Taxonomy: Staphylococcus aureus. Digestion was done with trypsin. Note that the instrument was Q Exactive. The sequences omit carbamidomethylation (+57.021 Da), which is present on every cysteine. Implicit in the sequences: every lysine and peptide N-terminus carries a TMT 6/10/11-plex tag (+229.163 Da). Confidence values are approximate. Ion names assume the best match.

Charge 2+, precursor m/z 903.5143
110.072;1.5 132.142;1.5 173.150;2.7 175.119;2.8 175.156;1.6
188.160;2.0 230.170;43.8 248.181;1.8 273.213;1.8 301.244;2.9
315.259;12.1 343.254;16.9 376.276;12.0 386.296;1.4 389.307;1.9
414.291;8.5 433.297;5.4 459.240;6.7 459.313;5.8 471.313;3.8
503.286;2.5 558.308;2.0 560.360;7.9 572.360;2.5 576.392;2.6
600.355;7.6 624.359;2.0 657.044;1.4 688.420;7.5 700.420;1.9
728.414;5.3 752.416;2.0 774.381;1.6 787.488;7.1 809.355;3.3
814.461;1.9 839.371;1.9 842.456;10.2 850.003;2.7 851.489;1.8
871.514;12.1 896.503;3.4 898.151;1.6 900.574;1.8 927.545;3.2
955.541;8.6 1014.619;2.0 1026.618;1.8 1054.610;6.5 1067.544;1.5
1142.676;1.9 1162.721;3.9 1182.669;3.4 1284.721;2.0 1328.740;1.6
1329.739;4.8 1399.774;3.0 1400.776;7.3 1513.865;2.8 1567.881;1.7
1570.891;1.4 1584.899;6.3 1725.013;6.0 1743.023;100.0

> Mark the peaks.
intact tag at 230.170 | a1 at 315.259 | b1 at 343.254 | y1 at 376.276 | a2 at 386.296 | b2 at 414.291 | y2-CH4SO at 459.313 | b3 at 471.313 | y3-CH4SO at 560.360 | a4 at 572.360 | b4 at 600.355 | y3 at 624.359 | y4-CH4SO at 688.420 | a5 at 700.420 | b5 at 728.414 | y4 at 752.416 | y5-CH4SO at 787.488 | a6 at 814.461 | b6 at 842.456 | y5 at 851.489 | prec-CH4SO²⁺ at 871.514 | y6-CH4SO at 900.574 | a7 at 927.545 | b7 at 955.541 | y7-CH4SO at 1014.619 | a8 at 1026.618 | b8 at 1054.610 | y8-CH4SO at 1142.676 | b9 at 1182.669 | y10-CH4SO at 1328.740 | y11-CH4SO at 1399.774

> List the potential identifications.
IAGEQNIVQTM[Oxidation]K (prob. 99%)